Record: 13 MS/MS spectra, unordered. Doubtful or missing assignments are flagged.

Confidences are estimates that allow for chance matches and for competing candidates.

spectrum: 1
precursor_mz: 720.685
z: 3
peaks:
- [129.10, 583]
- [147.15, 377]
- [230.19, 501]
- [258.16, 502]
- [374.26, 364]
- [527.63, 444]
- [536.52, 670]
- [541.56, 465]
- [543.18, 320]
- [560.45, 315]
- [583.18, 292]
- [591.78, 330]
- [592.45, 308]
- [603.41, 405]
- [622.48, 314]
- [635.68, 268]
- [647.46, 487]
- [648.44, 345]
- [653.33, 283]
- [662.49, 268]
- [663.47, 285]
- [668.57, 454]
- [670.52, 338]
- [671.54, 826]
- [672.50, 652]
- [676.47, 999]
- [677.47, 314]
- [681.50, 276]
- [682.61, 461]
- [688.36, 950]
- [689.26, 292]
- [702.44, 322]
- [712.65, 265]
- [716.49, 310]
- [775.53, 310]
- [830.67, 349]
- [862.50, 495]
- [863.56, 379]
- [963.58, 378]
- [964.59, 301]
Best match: KPTEFIGGVT[+79.9663]STSQSWVQK
Confidence: about even, 50%
Next best: KPTEFIGGVTS[+79.9663]TSQSWVQK - about even, 40%
Neutral mass: 2159.033 Da
Fragment annotation, assuming the first:
147.15	y1
374.26	y3
560.45	y4
603.41	b5
647.46	y5
688.36	parent-H3PO4 3+
716.49	b6
775.53	y6
862.50	y7
963.58	y8

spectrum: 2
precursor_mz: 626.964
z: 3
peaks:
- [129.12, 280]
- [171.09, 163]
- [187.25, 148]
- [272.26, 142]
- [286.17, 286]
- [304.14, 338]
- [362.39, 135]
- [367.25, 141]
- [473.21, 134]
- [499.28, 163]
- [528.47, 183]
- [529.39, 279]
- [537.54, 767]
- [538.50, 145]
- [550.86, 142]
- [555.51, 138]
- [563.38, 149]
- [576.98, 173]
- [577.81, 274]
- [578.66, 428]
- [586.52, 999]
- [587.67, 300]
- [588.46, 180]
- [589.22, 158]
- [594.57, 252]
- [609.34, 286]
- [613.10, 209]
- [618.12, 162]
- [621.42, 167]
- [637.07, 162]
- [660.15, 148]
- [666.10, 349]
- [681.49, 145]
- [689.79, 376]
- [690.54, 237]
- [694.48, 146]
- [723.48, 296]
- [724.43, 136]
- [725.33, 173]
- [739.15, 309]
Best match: STDVGFTPPSS[+79.9663]PPTRPR
Confidence: more likely than not, 80%
Next best: STDVGFTPPS[+79.9663]SPPTRPR - less likely, 15%
Neutral mass: 1877.870 Da
Fragment annotation, assuming the first:
171.09	b2-H2O
272.26	y2
286.17	b3-H2O
304.14	b3
362.39	y6 2+
529.39	y4
537.54	y10-H3PO4 2+ or y9 2+
578.66	b11 2+ or b12-H3PO4 2+
586.52	y10 2+
594.57	parent-H3PO4 3+
609.34	y5-NH3
637.07	y11 2+
723.48	y6
724.43	y6 isotope
739.15	y13 2+

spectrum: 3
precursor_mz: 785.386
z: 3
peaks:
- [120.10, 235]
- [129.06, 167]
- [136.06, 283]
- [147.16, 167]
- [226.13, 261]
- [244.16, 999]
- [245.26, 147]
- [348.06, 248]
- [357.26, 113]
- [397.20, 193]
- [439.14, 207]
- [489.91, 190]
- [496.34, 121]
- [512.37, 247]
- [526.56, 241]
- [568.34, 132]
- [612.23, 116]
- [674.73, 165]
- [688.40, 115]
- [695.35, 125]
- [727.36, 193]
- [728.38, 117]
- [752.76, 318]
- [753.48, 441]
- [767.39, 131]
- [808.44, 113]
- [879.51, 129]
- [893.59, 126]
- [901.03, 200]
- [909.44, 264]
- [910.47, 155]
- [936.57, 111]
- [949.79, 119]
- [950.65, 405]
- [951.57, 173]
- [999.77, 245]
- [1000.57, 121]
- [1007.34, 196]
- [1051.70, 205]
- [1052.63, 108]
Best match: none found
Neutral mass: 2353.136 Da

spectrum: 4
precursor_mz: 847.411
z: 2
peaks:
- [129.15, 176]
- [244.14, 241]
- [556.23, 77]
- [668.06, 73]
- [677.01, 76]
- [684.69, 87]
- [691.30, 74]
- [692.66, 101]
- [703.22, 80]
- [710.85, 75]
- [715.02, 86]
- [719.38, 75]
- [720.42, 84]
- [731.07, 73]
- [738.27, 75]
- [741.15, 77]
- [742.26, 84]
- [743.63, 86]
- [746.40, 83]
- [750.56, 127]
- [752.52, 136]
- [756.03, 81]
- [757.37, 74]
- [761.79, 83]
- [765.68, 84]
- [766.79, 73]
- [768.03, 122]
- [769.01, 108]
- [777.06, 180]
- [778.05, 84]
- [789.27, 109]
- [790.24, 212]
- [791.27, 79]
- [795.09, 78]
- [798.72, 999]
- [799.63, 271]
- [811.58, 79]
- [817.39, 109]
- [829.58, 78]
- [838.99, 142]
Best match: unidentified
Neutral mass: 1692.807 Da

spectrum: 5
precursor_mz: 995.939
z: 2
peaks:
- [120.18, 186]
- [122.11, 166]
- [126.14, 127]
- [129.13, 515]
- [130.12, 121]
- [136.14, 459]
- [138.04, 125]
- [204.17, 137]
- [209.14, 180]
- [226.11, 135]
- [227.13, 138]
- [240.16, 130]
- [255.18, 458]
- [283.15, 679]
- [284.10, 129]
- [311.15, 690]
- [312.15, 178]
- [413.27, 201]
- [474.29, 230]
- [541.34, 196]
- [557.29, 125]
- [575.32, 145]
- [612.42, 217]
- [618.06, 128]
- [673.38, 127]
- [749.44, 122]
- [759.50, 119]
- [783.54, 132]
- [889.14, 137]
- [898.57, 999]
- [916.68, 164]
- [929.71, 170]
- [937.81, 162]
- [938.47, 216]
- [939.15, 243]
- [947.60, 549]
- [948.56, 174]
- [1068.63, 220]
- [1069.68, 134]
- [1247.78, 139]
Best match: FYYTAGSSS[+79.9663]PTHAKSAHV
Confidence: about even, 40%
Next best: FYYTAGS[+79.9663]SSPTHAKSAHV - less likely, 30%; FYYTAGSS[+79.9663]SPTHAKSAHV - less likely, 20%
Neutral mass: 1989.863 Da
Fragment annotation, assuming the first:
136.14	immonium Y
255.18	y2
283.15	a2
311.15	b2
413.27	y4
474.29	b3
541.34	y5
557.29	b4-H2O
575.32	b4
612.42	y6
673.38	y13 2+
749.44	y7
759.50	y15 2+
947.60	y9
948.56	y9 isotope
1247.78	y13-H3PO4

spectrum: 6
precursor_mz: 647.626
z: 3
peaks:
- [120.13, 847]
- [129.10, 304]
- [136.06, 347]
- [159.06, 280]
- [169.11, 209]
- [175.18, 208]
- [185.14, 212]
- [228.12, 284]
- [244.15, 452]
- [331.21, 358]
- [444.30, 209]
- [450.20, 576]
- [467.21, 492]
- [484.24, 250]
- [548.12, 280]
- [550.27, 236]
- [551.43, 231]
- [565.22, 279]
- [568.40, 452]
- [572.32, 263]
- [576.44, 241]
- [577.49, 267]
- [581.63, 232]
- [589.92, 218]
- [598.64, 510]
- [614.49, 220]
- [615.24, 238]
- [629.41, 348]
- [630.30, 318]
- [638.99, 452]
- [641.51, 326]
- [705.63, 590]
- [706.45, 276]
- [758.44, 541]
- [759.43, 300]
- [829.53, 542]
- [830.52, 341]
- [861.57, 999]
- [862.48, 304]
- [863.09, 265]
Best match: SSPETGTT[+79.9663]GDVAWQISPK
Confidence: less likely, 30%
Next best: SS[+79.9663]PETGTTGDVAWQISPK - less likely, 20%; SSPETGT[+79.9663]TGDVAWQISPK - less likely, 15%; SSPET[+79.9663]GTTGDVAWQISPK - less likely, 15%; something unlisted - less likely, 20%
Neutral mass: 1939.856 Da
Fragment annotation, assuming the first:
129.10	y1-H2O
159.06	immonium W
175.18	b2
244.15	y2
331.21	y3
444.30	y4
484.24	b5-H2O
572.32	y5
615.24	parent-H3PO4 3+
641.51	y11 2+
758.44	y6
759.43	y6 isotope
829.53	y7
830.52	y7 isotope

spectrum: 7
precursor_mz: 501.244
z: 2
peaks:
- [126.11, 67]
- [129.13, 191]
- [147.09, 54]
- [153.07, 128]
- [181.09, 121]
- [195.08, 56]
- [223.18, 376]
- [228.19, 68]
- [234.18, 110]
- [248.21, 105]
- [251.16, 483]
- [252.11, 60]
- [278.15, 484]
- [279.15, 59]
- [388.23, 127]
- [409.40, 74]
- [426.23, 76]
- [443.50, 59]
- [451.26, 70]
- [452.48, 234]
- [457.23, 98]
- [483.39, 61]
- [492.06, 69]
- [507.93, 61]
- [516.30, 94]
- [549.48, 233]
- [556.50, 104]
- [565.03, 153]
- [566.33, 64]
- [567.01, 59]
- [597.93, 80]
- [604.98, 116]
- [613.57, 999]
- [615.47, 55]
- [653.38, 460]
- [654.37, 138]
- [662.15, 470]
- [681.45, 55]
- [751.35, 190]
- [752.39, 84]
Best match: HLPVS[+79.9663]PSGK
Confidence: almost certain, 98%
Modified residues: phosphorylation on S5
Chemical formula: C41H69N12O15P
Share of listed intensity explained: 45%
Neutral mass: 1000.473 Da
Fragment annotation:
129.13	y1-H2O
147.09	y1
223.18	a2
251.16	b2
278.15	y5 2+
388.23	y4
452.48	parent-H3PO4 2+
457.23	y5-H3PO4
516.30	b5-H3PO4
556.50	y6-H3PO4
653.38	y7-H3PO4
751.35	y7
752.39	y7 isotope

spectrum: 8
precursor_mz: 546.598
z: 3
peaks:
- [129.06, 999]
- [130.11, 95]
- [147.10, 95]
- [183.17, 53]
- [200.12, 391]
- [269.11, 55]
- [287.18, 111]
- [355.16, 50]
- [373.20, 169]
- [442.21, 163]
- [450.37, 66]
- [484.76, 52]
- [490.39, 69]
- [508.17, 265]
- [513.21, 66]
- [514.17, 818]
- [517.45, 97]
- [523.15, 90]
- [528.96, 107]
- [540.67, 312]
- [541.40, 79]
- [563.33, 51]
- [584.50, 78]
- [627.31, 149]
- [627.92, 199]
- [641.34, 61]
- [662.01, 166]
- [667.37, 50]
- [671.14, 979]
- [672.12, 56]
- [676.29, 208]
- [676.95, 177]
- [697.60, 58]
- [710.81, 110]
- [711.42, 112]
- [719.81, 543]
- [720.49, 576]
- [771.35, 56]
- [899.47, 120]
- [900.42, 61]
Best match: unassigned
Neutral mass: 1636.772 Da

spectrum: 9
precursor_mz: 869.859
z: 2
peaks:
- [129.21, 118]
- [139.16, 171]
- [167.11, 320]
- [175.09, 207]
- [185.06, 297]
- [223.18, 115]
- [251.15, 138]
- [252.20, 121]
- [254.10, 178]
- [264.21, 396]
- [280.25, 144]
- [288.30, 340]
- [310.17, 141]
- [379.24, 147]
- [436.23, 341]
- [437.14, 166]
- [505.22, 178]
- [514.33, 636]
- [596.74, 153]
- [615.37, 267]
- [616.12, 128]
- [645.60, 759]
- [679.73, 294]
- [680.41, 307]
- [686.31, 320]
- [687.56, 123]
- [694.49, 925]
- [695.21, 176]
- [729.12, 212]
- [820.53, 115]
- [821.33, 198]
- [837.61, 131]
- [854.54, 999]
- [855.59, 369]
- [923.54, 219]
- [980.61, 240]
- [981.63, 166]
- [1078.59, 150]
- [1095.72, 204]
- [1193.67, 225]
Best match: SPS[+79.9663]PPDGS[+79.9663]PAATPEIR
Confidence: highly likely, 85%
Next best: S[+79.9663]PSPPDGS[+79.9663]PAATPEIR - less likely, 15%
Modified residues: phosphorylation on S3 and phosphorylation on S8
Chemical formula: C67H109N19O31P2
Share of listed intensity explained: 67%
Neutral mass: 1737.703 Da
Fragment annotation, assuming the first:
167.11	b2-H2O
175.09	y1
185.06	b2
254.10	b3-H3PO4
288.30	y2
514.33	y4
615.37	y5
645.60	y13-H3PO4 2+ or y12 2+
686.31	y6
694.49	y13 2+
729.12	y14-H3PO4 2+
821.33	parent-H3PO4 2+
854.54	y8
855.59	y8 isotope
923.54	y9-H3PO4
980.61	y10-H3PO4
981.63	y10-H3PO4 isotope
1078.59	y10
1095.72	y11-H3PO4
1193.67	y11

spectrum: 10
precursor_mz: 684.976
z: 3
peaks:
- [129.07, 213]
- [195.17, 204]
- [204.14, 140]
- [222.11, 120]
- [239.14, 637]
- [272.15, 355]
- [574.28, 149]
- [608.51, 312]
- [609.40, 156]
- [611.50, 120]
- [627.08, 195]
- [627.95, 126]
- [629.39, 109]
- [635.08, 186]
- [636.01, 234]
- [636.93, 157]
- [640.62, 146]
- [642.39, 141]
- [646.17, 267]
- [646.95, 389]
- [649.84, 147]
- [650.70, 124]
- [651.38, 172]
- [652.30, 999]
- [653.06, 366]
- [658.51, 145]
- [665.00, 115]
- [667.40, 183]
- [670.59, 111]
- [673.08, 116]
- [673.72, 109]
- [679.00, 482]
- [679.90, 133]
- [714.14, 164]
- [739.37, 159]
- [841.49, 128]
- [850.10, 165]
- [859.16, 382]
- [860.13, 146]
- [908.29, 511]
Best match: none found
Neutral mass: 2051.906 Da

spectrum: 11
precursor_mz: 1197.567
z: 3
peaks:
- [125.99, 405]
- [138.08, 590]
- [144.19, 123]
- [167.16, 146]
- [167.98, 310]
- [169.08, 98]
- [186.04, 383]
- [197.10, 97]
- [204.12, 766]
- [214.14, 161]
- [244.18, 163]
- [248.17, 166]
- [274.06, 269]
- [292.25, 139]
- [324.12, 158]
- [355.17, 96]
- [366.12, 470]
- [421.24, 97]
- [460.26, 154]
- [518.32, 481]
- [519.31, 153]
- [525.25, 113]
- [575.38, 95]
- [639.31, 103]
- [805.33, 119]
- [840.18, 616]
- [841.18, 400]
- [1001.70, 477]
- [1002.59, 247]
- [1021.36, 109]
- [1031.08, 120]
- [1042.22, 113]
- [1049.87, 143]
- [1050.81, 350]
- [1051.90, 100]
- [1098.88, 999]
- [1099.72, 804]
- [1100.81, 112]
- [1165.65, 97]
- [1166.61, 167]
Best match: not identified
Neutral mass: 3589.679 Da

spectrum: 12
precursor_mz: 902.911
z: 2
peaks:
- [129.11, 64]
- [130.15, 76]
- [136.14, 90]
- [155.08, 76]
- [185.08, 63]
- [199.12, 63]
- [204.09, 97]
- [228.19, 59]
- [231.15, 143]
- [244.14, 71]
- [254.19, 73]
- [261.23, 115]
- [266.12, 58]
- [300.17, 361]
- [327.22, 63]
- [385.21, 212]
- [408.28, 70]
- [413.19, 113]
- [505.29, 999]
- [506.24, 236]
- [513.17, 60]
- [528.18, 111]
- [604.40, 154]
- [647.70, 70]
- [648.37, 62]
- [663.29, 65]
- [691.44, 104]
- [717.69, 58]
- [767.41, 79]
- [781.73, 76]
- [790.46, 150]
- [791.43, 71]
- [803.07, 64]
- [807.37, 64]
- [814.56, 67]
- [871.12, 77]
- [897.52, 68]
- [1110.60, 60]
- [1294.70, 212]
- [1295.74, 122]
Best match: TES[+79.9663]LPSSQQYVPFGGK
Confidence: highly likely, 95%
Modified residues: phosphorylation on S3
Chemical formula: C77H118N19O29P
Share of listed intensity explained: 63%
Neutral mass: 1803.807 Da
Fragment annotation:
129.11	y1-H2O
130.15	y1-NH3
136.14	immonium Y
204.09	y2
231.15	b2
244.14	y3-NH3
261.23	y3
300.17	b3-H3PO4
408.28	y4
413.19	b4-H3PO4
505.29	y5
506.24	y5 isotope
604.40	y6
767.41	y7
1110.60	y10
1294.70	y12
1295.74	y12 isotope

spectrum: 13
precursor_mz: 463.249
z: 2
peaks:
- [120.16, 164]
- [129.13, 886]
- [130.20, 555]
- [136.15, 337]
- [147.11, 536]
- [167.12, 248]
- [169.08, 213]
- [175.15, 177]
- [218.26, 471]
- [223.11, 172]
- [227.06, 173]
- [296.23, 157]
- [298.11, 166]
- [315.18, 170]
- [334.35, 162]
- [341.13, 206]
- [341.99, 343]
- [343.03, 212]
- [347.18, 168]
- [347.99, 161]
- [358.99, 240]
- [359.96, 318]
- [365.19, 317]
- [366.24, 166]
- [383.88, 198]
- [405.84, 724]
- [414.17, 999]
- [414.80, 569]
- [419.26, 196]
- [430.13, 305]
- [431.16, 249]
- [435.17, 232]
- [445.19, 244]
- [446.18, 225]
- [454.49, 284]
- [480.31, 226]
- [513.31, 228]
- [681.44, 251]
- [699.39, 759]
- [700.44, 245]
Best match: KWS[+79.9663]LIAK
Confidence: highly likely, 90%
Next best: KWS[+79.9663]LLAK - less likely, 5%
Modified residues: phosphorylation on S3
Chemical formula: C41H69N10O12P
Share of listed intensity explained: 39%
Neutral mass: 924.483 Da
Fragment annotation, assuming the first:
129.13	y1-H2O
147.11	y1
218.26	y2
298.11	b2-NH3
315.18	b2
414.17	parent-H3PO4 2+
454.49	parent-H2O 2+
513.31	y5-H3PO4
681.44	b6-H3PO4
699.39	y6-H3PO4
700.44	y6-H3PO4 isotope

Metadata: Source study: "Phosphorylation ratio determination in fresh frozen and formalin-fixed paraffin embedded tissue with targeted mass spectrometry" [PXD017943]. The sample material stems from Homo sapiens. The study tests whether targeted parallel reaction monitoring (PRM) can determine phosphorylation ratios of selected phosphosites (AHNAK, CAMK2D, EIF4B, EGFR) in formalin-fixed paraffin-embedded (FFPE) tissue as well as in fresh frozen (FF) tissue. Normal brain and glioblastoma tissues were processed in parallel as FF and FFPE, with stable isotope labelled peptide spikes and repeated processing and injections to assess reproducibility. Recorded on Orbitrap Fusion Lumos. MS2 resolution: low (0.5 m/z tolerance).